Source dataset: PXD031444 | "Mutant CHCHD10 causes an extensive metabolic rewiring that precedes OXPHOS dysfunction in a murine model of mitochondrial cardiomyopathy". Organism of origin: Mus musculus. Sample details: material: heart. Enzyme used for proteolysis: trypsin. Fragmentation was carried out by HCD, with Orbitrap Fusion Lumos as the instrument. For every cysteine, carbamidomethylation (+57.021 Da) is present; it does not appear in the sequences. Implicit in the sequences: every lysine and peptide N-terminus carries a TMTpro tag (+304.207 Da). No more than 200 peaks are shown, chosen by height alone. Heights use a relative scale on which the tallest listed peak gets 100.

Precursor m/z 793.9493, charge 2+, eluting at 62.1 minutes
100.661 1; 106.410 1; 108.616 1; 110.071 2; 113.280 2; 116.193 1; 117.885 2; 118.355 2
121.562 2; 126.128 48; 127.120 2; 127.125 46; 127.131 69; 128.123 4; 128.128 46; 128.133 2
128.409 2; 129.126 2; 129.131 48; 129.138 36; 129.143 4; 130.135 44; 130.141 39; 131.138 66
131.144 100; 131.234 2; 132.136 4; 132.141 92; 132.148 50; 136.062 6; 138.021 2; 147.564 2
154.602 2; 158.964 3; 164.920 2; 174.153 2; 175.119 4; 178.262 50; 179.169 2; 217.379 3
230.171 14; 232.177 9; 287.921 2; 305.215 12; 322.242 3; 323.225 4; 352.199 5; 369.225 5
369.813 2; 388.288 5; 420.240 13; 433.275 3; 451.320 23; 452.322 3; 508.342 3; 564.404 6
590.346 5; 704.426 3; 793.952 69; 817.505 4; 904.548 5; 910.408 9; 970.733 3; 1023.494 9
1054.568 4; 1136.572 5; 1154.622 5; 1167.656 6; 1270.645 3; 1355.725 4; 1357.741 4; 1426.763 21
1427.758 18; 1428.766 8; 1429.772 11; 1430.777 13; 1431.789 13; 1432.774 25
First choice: DLGCCLLK [0.98]
Mods: only the fixed ones; Precursor error: +1.5 ppm; Cleavages seen: 6 of 7; Protein: Sphingomyelin phosphodiesterase 2 (Smpd2, O70572); Measured neutral mass: 1585.884 Da
Fragment ions: 126.128 is reporter, 127.120 is reporter, 127.125 is reporter, 127.131 is reporter, 128.123 is reporter, 128.128 is reporter, 128.133 is reporter, 129.126 is reporter, 129.131 is reporter, 129.138 is reporter, 129.143 is reporter, 130.135 is reporter, 130.141 is reporter, 131.138 is reporter, 131.144 is reporter, 132.136 is reporter, 132.141 is reporter, 132.148 is reporter, 305.215 is intact tag, 420.240 is b(1), 451.320 is y(1), 452.322 is y(1) isotope, 564.404 is y(2), 590.346 is b(3), 793.952 is precursor^2, 910.408 is b(5), 1023.494 is b(6), 1054.568 is y(6), 1136.572 is b(7), 1167.656 is y(7)